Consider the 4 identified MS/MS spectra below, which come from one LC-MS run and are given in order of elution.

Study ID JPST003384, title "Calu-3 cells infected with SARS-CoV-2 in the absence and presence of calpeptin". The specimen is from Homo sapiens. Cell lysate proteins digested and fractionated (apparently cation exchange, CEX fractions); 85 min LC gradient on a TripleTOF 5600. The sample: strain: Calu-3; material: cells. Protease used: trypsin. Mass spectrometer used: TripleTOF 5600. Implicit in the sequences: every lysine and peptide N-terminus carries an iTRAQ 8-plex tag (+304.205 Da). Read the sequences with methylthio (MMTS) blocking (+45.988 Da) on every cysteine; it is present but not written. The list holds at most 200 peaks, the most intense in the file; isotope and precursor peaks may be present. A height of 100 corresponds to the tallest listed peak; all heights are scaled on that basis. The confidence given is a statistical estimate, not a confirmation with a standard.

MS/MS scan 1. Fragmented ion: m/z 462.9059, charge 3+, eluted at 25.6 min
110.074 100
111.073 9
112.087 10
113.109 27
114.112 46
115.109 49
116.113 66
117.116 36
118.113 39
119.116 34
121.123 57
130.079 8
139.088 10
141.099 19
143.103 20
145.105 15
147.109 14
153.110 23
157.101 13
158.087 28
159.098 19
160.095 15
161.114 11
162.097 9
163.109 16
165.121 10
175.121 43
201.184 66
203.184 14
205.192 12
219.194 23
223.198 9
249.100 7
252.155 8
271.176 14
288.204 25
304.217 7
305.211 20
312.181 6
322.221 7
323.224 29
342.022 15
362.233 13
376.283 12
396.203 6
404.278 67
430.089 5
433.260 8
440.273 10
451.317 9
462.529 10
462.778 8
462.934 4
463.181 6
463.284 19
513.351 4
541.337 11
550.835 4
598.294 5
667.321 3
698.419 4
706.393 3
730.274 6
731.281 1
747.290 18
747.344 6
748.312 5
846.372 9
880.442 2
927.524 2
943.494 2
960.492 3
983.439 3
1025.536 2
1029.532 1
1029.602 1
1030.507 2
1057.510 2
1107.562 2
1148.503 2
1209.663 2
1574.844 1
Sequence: VHVCGQTHR
Assignment confidence: high
Mods: only the fixed ones
Matched peaks: 110.07 H immonium, 112.09 R-NH3 immonium, 113.11 reporter, 114.11 reporter, 115.11 reporter, 116.11 reporter, 117.12 reporter, 118.11 reporter, 119.12 reporter, 175.12 y1, 271.18 b2++, 305.21 tag ion, 312.18 y2, 376.28 a1, 396.20 y3-NH3, 404.28 b1, 513.35 a2, 541.34 b2, 598.29 y5, 730.27 y6-NH3, 731.28 y6-NH3 M+1, 747.29 y6, 846.37 y7, 983.44 y8, 1057.51 b7-H2O

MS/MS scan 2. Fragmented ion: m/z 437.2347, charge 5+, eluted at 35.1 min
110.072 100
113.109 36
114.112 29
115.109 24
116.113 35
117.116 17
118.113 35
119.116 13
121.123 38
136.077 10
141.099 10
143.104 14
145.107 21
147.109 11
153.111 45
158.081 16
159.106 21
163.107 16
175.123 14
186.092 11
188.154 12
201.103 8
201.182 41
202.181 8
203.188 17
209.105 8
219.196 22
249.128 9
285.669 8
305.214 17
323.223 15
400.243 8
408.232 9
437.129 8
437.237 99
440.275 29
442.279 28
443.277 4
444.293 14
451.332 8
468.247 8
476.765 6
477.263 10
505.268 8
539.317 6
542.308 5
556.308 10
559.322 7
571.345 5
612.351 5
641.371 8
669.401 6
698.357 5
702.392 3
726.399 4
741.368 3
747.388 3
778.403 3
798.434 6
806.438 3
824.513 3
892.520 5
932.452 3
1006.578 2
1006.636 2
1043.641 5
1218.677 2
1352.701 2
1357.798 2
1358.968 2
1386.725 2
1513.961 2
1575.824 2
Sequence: HQAFEAELHANADRIR
Assignment confidence: fairly high
Mods: only the fixed ones
Matched peaks: 110.07 H immonium, 113.11 reporter, 114.11 reporter, 115.11 reporter, 116.11 reporter, 117.12 reporter, 118.11 reporter, 119.12 reporter, 175.12 y1, 285.67 b2++, 305.21 tag ion, 408.23 y7++, 437.24 precursor^5, 442.28 b1, 468.25 y8-NH3++, 476.77 y8++, 542.31 y4-NH3, 559.32 y4, 612.35 y5-H2O, 641.37 b3, 726.40 y6-H2O, 798.43 y7-NH3

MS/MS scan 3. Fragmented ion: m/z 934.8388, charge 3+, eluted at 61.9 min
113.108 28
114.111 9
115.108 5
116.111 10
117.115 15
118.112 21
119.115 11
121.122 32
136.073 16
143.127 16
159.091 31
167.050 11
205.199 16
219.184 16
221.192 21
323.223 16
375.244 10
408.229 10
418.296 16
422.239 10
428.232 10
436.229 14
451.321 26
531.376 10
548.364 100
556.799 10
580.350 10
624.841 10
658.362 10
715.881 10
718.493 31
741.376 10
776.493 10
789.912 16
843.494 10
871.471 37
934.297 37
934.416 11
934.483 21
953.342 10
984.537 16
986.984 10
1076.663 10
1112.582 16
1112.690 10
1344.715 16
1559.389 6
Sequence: HTDNVIQWLNAMDEIGLPK
Assignment confidence: fairly high
Mods: only the fixed ones
Matched peaks: 113.11 reporter, 114.11 reporter, 115.11 reporter, 116.11 reporter, 117.12 reporter, 118.11 reporter, 119.12 reporter, 121.12 reporter, 159.09 W immonium, 436.23 b5++, 451.32 y1, 548.36 y2, 556.80 b7++, 789.91 b11-H2O++, 871.47 b5, 984.54 b6, 1112.58 b7

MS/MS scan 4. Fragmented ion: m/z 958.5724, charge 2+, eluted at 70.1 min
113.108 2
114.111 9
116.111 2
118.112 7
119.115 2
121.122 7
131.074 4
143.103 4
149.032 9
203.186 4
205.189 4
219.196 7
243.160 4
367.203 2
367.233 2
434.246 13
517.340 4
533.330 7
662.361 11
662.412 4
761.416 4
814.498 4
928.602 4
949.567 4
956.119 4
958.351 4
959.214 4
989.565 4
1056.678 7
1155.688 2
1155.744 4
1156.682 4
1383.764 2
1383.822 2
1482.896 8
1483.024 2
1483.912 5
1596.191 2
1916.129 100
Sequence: EVEVVEIIQATIIR
Assignment confidence: fairly high
Mods: only the fixed ones
Matched peaks: 113.11 reporter, 114.11 reporter, 116.11 reporter, 118.11 reporter, 119.12 reporter, 121.12 reporter, 533.33 b2, 662.36 b3, 814.50 y7, 949.57 precursor-H2O++, 989.57 b6, 1155.69 y10, 1383.82 y12, 1482.90 y13, 1916.13 precursor